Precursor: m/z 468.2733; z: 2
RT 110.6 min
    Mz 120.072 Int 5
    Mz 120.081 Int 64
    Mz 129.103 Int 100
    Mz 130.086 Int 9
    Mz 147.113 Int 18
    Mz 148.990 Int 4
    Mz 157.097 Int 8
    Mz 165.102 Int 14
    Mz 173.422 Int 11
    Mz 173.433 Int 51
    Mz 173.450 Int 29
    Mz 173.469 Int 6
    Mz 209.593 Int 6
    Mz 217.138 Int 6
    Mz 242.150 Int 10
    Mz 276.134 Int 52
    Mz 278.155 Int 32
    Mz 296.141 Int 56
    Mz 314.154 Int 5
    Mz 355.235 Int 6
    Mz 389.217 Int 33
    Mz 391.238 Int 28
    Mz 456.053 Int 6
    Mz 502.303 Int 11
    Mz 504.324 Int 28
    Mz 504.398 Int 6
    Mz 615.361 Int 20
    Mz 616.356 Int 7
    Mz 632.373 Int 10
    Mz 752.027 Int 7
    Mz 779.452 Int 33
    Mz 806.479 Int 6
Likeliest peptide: GVFQILMK - 99%
Modified residues: none
Calculated mass: 934.5310 Da
Share of listed intensity explained: 67%
Bond coverage: 6 of 7
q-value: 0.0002
Observed mass: 934.532 Da
Marked peaks:
147.113 → y1 +K
278.155 → y2 +M
391.238 → y3 +L
504.324 → y4 +I
632.373 → y5 +Q
779.452 → y6 +F
157.097 → b2 +GV
130.086 → y1-NH3
615.361 → y5-NH3
129.103 → a2
242.150 → internal QI
276.134 → internal FQ
355.235 → internal QIL
389.217 → internal FQI
502.303 → internal FQIL
120.081 → Imm-F

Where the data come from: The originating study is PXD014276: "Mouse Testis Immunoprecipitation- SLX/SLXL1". Sample source (organism): Mus musculus. Conditions of this sample: material: testis lysate; treatment: SLX/SLXL1 antibody immunoprecipitation. Digestion of the proteins employed trypsin. Acquired with HCD fragmentation.